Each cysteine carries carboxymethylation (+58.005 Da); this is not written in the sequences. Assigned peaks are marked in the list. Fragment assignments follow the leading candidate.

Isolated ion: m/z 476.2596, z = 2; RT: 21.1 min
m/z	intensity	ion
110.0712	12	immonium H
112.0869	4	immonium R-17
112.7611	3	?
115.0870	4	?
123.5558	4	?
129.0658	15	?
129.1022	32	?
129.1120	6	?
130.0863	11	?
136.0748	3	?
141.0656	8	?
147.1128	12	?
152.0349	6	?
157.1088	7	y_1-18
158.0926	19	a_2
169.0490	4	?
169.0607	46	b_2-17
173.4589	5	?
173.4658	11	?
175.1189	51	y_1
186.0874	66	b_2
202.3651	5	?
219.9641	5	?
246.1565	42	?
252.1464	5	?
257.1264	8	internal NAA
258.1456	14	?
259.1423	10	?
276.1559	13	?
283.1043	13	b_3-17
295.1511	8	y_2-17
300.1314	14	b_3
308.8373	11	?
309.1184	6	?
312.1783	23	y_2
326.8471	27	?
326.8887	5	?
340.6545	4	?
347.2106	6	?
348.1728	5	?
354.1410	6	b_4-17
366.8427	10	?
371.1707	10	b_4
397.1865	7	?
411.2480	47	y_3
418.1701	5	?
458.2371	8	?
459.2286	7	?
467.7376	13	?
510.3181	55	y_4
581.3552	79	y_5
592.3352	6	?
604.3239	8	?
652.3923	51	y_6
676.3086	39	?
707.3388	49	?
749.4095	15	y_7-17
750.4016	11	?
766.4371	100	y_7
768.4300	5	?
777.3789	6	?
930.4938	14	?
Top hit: GQNAAVVHR [99%]
Modified residues: none
Mass error: +0.0 ppm
Explained intensity: 57%

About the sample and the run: The sample derives from Homo sapiens. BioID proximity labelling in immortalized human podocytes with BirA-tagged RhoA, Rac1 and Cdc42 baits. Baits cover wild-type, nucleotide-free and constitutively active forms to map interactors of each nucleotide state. Doxycycline-induced BirA-Rho GTPase, 50 uM biotin 16 h, RIPA lysis, streptavidin pulldown, gel stacking band, trypsin digestion, nanoLC 3 h gradient, Orbitrap Fusion HCD, Mascot search. Conditions of this sample: material: immortalized podocytes, streptavidin pulldown; treatment: BioID bait Rac1; genotype: nucleotide-free mutant. Digestion: trypsin. Spectrometer: Orbitrap Fusion.